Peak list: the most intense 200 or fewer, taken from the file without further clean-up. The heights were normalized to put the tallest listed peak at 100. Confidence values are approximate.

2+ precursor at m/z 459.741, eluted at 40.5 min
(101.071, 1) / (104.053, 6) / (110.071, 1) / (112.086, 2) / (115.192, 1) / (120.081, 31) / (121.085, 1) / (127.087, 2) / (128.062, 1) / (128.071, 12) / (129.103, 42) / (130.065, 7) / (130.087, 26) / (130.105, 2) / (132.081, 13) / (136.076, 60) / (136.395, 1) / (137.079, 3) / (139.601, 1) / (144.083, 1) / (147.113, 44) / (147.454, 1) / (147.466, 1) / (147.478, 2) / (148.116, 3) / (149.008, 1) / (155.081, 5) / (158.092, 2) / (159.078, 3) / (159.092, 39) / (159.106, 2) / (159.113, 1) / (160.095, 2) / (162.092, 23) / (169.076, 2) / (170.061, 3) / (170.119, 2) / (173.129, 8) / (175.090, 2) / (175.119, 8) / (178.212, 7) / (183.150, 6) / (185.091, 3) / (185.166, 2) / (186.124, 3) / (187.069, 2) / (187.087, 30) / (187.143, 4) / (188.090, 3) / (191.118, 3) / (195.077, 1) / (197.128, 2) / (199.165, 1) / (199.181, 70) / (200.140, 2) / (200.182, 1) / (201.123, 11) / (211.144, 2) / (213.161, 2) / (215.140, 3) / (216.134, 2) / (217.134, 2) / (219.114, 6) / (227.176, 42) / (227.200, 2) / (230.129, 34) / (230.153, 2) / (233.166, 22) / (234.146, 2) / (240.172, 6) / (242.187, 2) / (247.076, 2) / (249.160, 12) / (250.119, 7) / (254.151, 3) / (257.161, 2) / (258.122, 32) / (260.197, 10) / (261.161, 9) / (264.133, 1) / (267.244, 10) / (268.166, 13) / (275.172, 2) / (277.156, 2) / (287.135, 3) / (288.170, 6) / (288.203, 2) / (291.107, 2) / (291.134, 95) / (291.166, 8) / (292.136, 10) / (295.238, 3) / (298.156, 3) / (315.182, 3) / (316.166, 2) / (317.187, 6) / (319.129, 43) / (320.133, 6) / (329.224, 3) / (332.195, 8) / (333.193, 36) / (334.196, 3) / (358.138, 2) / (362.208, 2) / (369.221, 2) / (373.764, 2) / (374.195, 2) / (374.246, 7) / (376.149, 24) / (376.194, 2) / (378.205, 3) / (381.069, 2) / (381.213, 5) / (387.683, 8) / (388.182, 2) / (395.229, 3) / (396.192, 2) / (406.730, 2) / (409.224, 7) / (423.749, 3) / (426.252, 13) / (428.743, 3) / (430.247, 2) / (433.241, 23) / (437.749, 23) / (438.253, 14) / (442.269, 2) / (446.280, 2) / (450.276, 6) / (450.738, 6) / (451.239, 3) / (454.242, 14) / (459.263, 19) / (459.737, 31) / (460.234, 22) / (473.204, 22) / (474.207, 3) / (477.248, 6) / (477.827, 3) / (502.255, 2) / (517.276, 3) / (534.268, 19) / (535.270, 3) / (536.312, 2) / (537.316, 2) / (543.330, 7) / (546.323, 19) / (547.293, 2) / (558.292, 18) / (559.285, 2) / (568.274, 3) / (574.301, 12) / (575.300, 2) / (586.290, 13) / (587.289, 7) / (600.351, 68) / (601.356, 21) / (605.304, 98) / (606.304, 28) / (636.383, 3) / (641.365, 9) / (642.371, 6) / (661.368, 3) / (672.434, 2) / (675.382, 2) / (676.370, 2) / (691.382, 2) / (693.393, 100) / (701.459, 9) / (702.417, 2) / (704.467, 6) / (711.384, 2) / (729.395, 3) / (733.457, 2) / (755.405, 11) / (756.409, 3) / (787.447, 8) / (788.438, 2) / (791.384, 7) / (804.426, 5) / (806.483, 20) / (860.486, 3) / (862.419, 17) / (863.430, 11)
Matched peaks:
* 129.103 = y1-H2O+
* 130.087 = y1-NH3+
* 130.105 = y1-H2O+ 13C
* 136.076 = immonium Y
* 137.079 = immonium Y 13C
* 147.113 = y1+
* 159.092 = immonium W
* 160.095 = immonium W 13C
* 162.092 = a1+
* 268.166 = internal GPL
* 291.134 = a2+
* 292.136 = a2+ 13C
* 315.182 = y2-H2O+
* 316.166 = y2-NH3+
* 319.129 = b2+
* 320.133 = b2+ 13C
* 333.193 = y2+
* 334.196 = y2+ 13C
* 358.138 = b3-H2O+
* 376.149 = b3+
* 446.280 = y3+
* 450.738 = parent-H2O++
* 451.239 = parent-H2O++ 13C
* 459.737 = parent++
* 473.204 = b4+
* 474.207 = b4+ 13C
* 543.330 = y4+
* 558.292 = a5+
* 568.274 = b5-H2O+
* 586.290 = b5+
* 587.289 = b5+ 13C
* 600.351 = y5+
* 601.356 = y5+ 13C
* 711.384 = y6-H2O+
* 729.395 = y6+
Proposed sequence: [+26.0157]-YEGPLWK
Conf.: 85%
Other contenders: something else, 15%
PTMs: an acetaldehyde adduct on the N-terminus
Explained intensity: 37%
Cleavages seen: 6 of 6
Measured neutral mass: 917.467 Da
Order taken from the database: none

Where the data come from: Acquisition details: instrument Orbitrap Fusion ETD, fragmentation HCD. No biological sample was used; the peptides were synthesised.